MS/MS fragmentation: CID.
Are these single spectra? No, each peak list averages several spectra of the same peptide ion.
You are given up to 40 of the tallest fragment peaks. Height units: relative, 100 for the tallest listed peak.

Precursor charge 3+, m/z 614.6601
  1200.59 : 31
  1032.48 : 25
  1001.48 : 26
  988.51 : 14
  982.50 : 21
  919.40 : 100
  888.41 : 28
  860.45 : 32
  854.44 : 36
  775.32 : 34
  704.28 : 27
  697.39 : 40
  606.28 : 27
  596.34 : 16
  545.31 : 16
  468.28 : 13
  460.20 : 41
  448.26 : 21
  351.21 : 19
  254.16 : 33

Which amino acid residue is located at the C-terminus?
Lysine, i.e. K.

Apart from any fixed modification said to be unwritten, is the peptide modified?
Nope.

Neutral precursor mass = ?
(m/z − 1.00728) × 3 = 1840.958 Da.

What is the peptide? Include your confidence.
- RPPPPPPDQYTQALHK (99%)

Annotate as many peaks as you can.
b2 at 254.16, b3 at 351.21, b4 at 448.26, y4 at 468.28, b5 at 545.31, y5 at 596.34, y6 at 697.39, b8 at 854.44, y7 at 860.45, b9 at 982.50, y8 at 988.51, y10 at 1200.59